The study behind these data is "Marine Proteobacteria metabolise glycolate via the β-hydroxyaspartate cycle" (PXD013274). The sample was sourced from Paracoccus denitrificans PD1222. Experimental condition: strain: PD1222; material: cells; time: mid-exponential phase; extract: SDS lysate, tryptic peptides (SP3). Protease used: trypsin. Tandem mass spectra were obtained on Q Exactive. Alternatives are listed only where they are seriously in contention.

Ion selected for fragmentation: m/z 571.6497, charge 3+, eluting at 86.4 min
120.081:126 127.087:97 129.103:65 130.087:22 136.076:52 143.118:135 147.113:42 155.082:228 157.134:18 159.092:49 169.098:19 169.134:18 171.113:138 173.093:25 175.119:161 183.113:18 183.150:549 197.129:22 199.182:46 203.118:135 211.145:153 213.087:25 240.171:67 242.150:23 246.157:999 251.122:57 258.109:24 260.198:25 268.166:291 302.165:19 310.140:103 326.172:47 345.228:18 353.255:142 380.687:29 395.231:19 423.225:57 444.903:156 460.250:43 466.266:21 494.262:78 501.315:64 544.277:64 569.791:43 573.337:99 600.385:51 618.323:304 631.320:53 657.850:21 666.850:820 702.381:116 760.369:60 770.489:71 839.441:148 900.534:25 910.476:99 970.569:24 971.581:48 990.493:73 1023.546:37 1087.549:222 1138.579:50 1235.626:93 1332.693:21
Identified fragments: 175.119: y1; 246.157: y2; 460.250: y4; 573.337: y5; 702.381: y6; 839.441: y7; 910.476: y8; 1138.579: y10; 569.791: y10++; 1235.626: y11; 618.323: y11++; 1332.693: y12; 666.850: y12++; 171.113: b2; 268.166: b3; 657.850: y12-H2O++; 143.118: a2; 240.171: a3; 127.087: int GP-CO; 155.082: int GP; 183.150: int PL-CO; 211.145: int PL; 213.087: int PD; 310.140: int PPD; 326.172: int PDL; 423.225: int LPPD; 494.262: int PPDLA; 631.320: int PPDLAH
Best candidate: LGPLPPDLAHEIVDAR
Estimated confidence: 99%
Next best: none in contention
Matched intensity: 72%
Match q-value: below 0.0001
Precursor neutral mass: 1711.927 Da
Residues whose order the peaks leave open: L1-G2, D7-L8, V13-D14
Apparently also in the isolation window: VAAEGLVGVAVR, charge 2, m/z 570.84; its peaks: 242.150: b3; 501.315: y5; 600.385: y6; 770.489: y8; 970.569: y10